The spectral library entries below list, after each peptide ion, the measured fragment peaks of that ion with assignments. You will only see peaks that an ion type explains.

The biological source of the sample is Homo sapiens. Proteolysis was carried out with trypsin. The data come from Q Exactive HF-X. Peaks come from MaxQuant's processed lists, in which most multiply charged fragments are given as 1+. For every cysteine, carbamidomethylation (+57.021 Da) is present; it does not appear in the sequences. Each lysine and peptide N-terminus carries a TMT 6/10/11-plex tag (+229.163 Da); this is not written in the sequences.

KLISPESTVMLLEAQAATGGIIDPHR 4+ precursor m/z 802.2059
101.071 979 [Q immonium]
102.055 888 [E immonium]
104.053 1041 [M immonium]
110.071 3416 [H immonium]
157.097 331 [internal SP-CO]
167.081 307 [internal SP-H2O]
175.119 2115 [y1]
185.092 421 [internal SP]
200.103 793 [internal AQ]
201.123 368 [internal IS]
207.124 424 [internal PH-CO]
215.139 336 [internal LE-CO]
227.175 323 [internal LI]
230.170 5747 [intact tag]
235.119 592 [internal PH]
243.134 585 [internal LE]
245.132 311 [internal ML]
392.204 649 [y3-NH3]
409.230 7065 [y3]
637.343 377 [y5]
807.447 295 [y7]
864.469 1387 [y8]
900.631 475 [b4]
965.516 1271 [y9]
1036.552 833 [y10]
1107.587 908 [y11]
1126.729 648 [b6]
1213.753 790 [b7]
1235.645 329 [y12]
1286.811 291 [a8]
1296.795 3149 [b8-H2O]
1314.806 7363 [b8]
1385.879 539 [a9]
1395.861 2852 [b9-H2O]
1413.873 9409 [b9]
1544.914 10000 [b10]
1657.999 5190 [b11]
1771.084 993 [b12]
1900.130 497 [b13]
Estimated probability: 0.90
Not ruled out: LKISPESTVMLLEAQAATGGIIDPHR (confidence 0.10)

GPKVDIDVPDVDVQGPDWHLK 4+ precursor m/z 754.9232
101.071 508 [Q immonium]
110.071 1542 [H immonium]
155.081 158 [internal GP]
159.092 949 [W immonium]
185.092 322 [internal PD-CO]
187.108 210 [internal VD-CO]
200.139 303 [internal VQ-CO]
201.123 158 [internal DI-CO]
213.087 1283 [internal PD]
215.103 199 [internal VD]
223.155 115 [internal HL-CO]
228.134 257 [internal VQ]
229.119 172 [internal DI]
230.170 1875 [intact tag]
251.150 180 [internal HL]
270.108 463 [internal GPD]
287.191 155 [b1]
312.155 460 [internal DVP]
324.145 414 [internal WH]
376.276 2786 [y1]
399.167 169 [internal PDW]
420.790 126 [b4^2+]
427.183 1821 [internal DVPD]
489.360 3271 [y2]
525.840 157 [b6-H2O^2+]
526.250 295 [internal PDVDV]
626.419 3066 [y3]
650.334 353 [y15^3+]
741.504 191 [b3]
795.471 417 [y4-NH3]
812.499 1504 [y4]
927.523 191 [y5]
955.599 3928 [b5]
1024.579 1654 [y6]
1068.682 348 [b6]
1081.601 2045 [y7]
1183.710 10000 [b7]
1192.635 1052 [y8-NH3]
1254.782 378 [a8]
1282.779 5371 [b8]
1494.859 2734 [b10]
1593.927 458 [b11]
1708.954 4744 [b12]
1808.026 776 [b13]
Estimated probability: 0.99

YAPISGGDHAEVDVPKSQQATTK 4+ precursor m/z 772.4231
101.071 258 [Q immonium]
110.071 5229 [H immonium]
136.076 930 [Y immonium]
201.087 238 [internal AE]
209.103 475 [internal HA]
225.098 326 [internal DH-CO]
230.170 2834 [intact tag]
253.093 217 [internal DH]
317.109 296 [internal SGGD]
365.238 254 [a1]
376.275 1065 [y1]
393.233 1039 [b1]
436.275 238 [a2]
464.270 2482 [b2]
477.323 797 [y2]
527.246 227 [internal PISGGD]
561.323 476 [b3]
578.371 820 [y3]
646.412 221 [a4]
649.408 1029 [y4]
674.408 1799 [b4]
701.411 1339 [internal KSQQ]
761.441 680 [b5]
777.466 661 [y5]
818.462 273 [b6]
822.469 184 [y11-NH3^2+]
905.525 215 [y6]
990.509 5703 [b8]
992.565 173 [y7]
1099.573 3948 [a9]
1109.557 456 [b9-H2O]
1127.568 5840 [b9]
1170.609 919 [a10]
1198.604 2930 [b10]
1299.651 599 [a11]
1309.635 341 [b11-H2O]
1327.648 4473 [b11]
1426.715 1008 [b12]
1429.843 380 [y9-NH3]
1446.868 10000 [y9]
1523.730 506 [b13-H2O]
1527.922 282 [y10-H2O]
1541.744 4241 [b13]
1545.936 4829 [y10]
1640.810 565 [b14]
1660.963 2874 [y11]
1760.032 2983 [y12]
1871.058 545 [y13-H2O]
1889.074 4312 [y13]
1960.110 3462 [y14]
2097.171 1149 [y15]
2413.270 762 [y19]
2623.420 820 [y21]
2694.442 371 [y22]
3086.668 5464 [p]
Estimated probability: 0.99

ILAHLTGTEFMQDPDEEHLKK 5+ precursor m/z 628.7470
101.071 968 [Q immonium]
102.055 708 [E immonium]
104.053 1840 [M immonium]
110.071 4111 [H immonium]
120.081 6545 [F immonium]
159.076 332 [internal TG]
185.092 1046 [internal DP-CO]
213.087 678 [internal DP]
230.170 3894 [intact tag]
244.093 538 [internal QD]
343.254 517 [b1]
375.133 323 [internal MQD]
376.275 4869 [y1]
456.338 686 [b2]
527.375 3291 [b3]
556.862 721 [y5^2+]
636.438 971 [a4]
664.434 4804 [b4]
733.532 1425 [y2]
777.517 1328 [b5]
846.617 1796 [y3]
860.553 419 [b6-H2O]
878.565 1302 [b6]
917.575 421 [b7-H2O]
935.586 929 [b7]
983.675 3048 [y4]
1018.623 1967 [b8-H2O]
1036.632 758 [b8]
1137.681 642 [a9]
1147.667 2477 [b9-H2O]
1165.677 3996 [b9]
1223.749 648 [y6-H2O]
1241.761 2258 [y6]
1284.747 1022 [a10]
1294.734 749 [b10-H2O]
1312.744 2217 [b10]
1339.751 299 [y7-NH3]
1356.787 2138 [y7]
1453.840 10000 [y8]
1679.899 1034 [y10-NH3]
1696.915 341 [y10]
1827.958 403 [y11]
Estimated probability: 0.99

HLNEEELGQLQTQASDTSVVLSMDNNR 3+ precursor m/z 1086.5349
101.071 723 [Q immonium]
158.093 128 [y1-NH3]
171.113 138 [internal LG]
175.119 574 [y1]
186.087 701 [internal GQ]
200.103 157 [internal QA]
212.103 551 [internal QT-H2O]
214.155 171 [internal QL-CO]
230.114 859 [internal QT]
230.170 361 [intact tag]
242.150 648 [internal QL]
272.135 275 [y2-NH3]
289.162 278 [y2]
299.171 867 [internal LGQ]
301.150 361 [internal TQA]
325.187 290 [internal LQT-H2O]
339.234 162 [a1]
340.162 270 [internal QTQ-H2O]
343.197 261 [internal LQT]
358.172 153 [internal QTQ]
367.229 1179 [b1]
386.178 414 [y3-NH3]
403.205 2988 [y3]
428.211 127 [internal ELGQ]
480.314 1026 [b2]
482.240 431 [b6-H2O^2+]
501.204 168 [y4-NH3]
518.232 718 [y4]
538.782 244 [b7-H2O^2+]
567.294 139 [b8-H2O^2+]
594.357 667 [b3]
649.272 902 [y5]
695.405 221 [a4]
719.278 197 [y6-NH3]
723.399 1423 [b4]
736.305 3127 [y6]
824.447 248 [a5]
832.360 206 [y7-NH3]
849.388 2715 [y7]
852.442 2937 [b5]
931.431 134 [y8-NH3]
948.457 2913 [y8]
953.489 1135 [a6]
964.462 376 [b6-NH3]
981.485 10000 [b6]
1047.525 1038 [y9]
1066.572 646 [a7]
1094.569 4641 [b7]
1134.557 1514 [y10]
1151.590 3716 [b8]
1235.604 1760 [y11]
1251.653 763 [a9]
1279.649 6094 [b9]
1350.630 964 [y12]
1364.737 246 [a10]
1374.720 343 [b10-H2O]
1392.733 2905 [b10]
1419.646 261 [y13-H2O]
1437.663 2267 [y13]
1490.686 223 [y14-H2O]
1503.768 190 [b11-NH3]
1508.699 1593 [y14]
1520.791 1210 [b11]
1603.825 781 [b12-H2O]
1618.736 402 [y15-H2O]
1621.840 565 [b12]
1636.760 386 [y15]
1719.790 126 [y16-H2O]
1731.880 183 [b13-H2O]
1737.806 805 [y16]
1749.895 224 [b13]
1820.936 391 [b14]
1848.840 135 [y17-NH3]
1865.867 193 [y17]
Estimated probability: 0.99